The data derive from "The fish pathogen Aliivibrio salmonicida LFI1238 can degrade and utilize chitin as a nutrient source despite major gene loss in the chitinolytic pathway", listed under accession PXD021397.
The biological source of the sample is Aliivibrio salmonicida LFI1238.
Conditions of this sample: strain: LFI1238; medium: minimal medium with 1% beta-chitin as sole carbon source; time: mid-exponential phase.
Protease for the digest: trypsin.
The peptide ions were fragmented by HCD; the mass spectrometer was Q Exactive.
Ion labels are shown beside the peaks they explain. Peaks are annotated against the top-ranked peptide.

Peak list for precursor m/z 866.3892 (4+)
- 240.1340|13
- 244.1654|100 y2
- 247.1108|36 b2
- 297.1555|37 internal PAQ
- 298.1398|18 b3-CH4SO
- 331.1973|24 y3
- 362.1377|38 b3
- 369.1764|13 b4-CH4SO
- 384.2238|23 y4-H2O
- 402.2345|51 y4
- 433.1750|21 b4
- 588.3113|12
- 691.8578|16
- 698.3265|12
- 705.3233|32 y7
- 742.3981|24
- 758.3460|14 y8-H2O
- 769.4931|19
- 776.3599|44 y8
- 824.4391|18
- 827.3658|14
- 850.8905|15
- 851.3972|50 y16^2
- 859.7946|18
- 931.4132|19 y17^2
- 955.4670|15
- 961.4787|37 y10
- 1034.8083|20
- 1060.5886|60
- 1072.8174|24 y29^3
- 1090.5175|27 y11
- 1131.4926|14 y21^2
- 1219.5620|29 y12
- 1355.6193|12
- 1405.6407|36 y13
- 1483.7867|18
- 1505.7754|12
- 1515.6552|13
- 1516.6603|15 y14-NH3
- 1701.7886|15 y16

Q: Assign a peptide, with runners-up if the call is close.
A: M[+15.9949]VDALNFHEKN[+0.9840]GEVC[+57.0215]PAQWEEGKAGMDASPK [highly likely, 90%]

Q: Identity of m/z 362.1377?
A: m/z 362.1377 is identified as b3, representing the first 3 residues (MVD), charge 1+.

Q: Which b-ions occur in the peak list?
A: b2, b3 and b4.